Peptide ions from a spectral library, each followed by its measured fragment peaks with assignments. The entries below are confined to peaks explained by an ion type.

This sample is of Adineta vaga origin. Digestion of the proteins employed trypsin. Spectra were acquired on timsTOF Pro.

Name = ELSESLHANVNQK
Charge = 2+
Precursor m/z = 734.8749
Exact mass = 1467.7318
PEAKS
1226.611: I = 16 y11
1209.584: I = 9 y11-NH3
1195.582: I = 12 b11 isotope
1194.582: I = 11 b11
1139.580: I = 15 y10
1081.525: I = 24 b10 isotope
1080.525: I = 22 b10
1062.527: I = 13 b10-H2O
1010.538: I = 20 y9
981.466: I = 9 b9
964.448: I = 8 b9-NH3
923.512: I = 12 y8
867.413: I = 10 b8
810.421: I = 65 y7
796.390: I = 27 b7
768.384: I = 16 a7
726.369: I = 100 prec-NH3^2
725.869: I = 77 prec-H2O^2
673.362: I = 61 y6
670.353: I = 25 y12^2
659.324: I = 8 b6
641.318: I = 12 b6-H2O
631.331: I = 10 a6
613.812: I = 74 y11^2
606.305: I = 10 y11-NH3^2 2nd isotope
605.804: I = 9 y11-NH3^2 isotope
605.301: I = 9 y11-NH3^2
602.326: I = 27 y5
597.793: I = 8 b11^2
585.303: I = 12 y5-NH3
570.300: I = 9 y10^2
546.240: I = 16 b5
528.233: I = 25 b5-H2O
488.284: I = 9 y4
471.254: I = 7 y4-NH3
441.200: I = 12 b4-H2O
389.215: I = 25 y3
312.154: I = 14 b3-H2O
Probability correct: 99%

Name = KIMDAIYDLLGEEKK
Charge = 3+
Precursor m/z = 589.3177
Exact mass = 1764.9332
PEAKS
1094.568: I = 18 y9
1063.542: I = 24 b9
950.464: I = 83 b8
933.456: I = 7 b8-NH3
931.510: I = 59 y8
835.437: I = 12 b7
816.485: I = 49 y7
703.397: I = 100 y6
697.365: I = 10 y12^2
672.376: I = 93 b6
655.354: I = 11 b6-NH3
654.367: I = 6 b6-H2O
644.380: I = 21 a6
559.294: I = 59 b5
547.789: I = 11 y9^2
542.271: I = 18 b5-NH3
541.277: I = 6 b5-H2O
533.298: I = 12 y4
531.299: I = 29 a5
488.252: I = 20 b4
470.246: I = 13 b4-H2O
466.738: I = 7 b8-H2O^2
463.218: I = 12 internal DAIY
444.210: I = 7 internal GEEK
431.195: I = 12 internal IMDA
429.200: I = 8 internal LGEE
408.742: I = 9 y7^2
404.256: I = 23 y3
386.240: I = 26 y3-H2O
373.228: I = 11 b3
360.160: I = 9 internal IMD
352.206: I = 20 y6^2
318.111: I = 22 internal MDA
316.114: I = 11 internal GEE
279.098: I = 32 internal YD
247.075: I = 9 internal MD
224.178: I = 8 b2-H2O
Probability correct: 99%

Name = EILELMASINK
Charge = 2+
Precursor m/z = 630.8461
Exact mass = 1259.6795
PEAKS
1018.564: I = 77 y9
905.477: I = 54 y8
776.435: I = 77 y7
759.408: I = 15 y7-NH3
663.353: I = 100 y6
646.329: I = 13 y6-NH3
532.312: I = 39 y5
485.267: I = 30 b4
467.251: I = 20 b4-H2O
461.275: I = 32 y4
374.238: I = 12 y3
356.217: I = 22 b3
338.209: I = 22 b3-H2O
316.168: I = 20 internal LMA
215.138: I = 32 a2
Probability correct: 99%

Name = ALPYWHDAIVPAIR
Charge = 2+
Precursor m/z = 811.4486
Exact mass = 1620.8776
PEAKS
1437.765: I = 3 y12
1177.649: I = 8 y10
1166.596: I = 3 b10
1067.531: I = 4 b9
991.569: I = 25 y9
954.451: I = 2 b8
883.407: I = 6 b7
854.510: I = 27 y8
775.932: I = 5 y13^2
770.323: I = 4 internal PYWHDA
768.381: I = 5 b6
740.388: I = 4 a6
739.483: I = 18 y7
719.386: I = 100 y12^2
710.387: I = 3 y12-H2O^2
699.289: I = 6 internal PYWHD
670.860: I = 5 y11^2
668.442: I = 7 y6
631.325: I = 6 b5
603.331: I = 4 a5
589.327: I = 12 y10^2
584.264: I = 3 internal PYWH
555.361: I = 14 y5
496.288: I = 9 y9^2
456.293: I = 15 y4
447.202: I = 6 internal PYW
445.245: I = 3 b4
439.266: I = 3 y4-NH3
261.122: I = 3 internal PY
233.127: I = 5 internal PY-CO
Probability correct: 99%

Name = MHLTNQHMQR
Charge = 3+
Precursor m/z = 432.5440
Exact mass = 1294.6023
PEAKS
914.425: I = 50 y7
897.399: I = 20 y7-NH3
813.382: I = 61 y6
796.352: I = 17 y6-NH3
725.348: I = 10 b6
699.341: I = 46 y5
682.304: I = 13 y5-NH3
597.281: I = 13 b5
571.279: I = 76 y4
514.258: I = 16 y8^2
505.749: I = 9 y8-NH3^2
449.201: I = 10 y7-NH3^2
434.220: I = 100 y3
398.679: I = 10 y6-NH3^2
388.863: I = 34 y9^3
382.196: I = 14 b3
344.156: I = 14 internal TNQ
269.107: I = 30 b2
Probability correct: 99%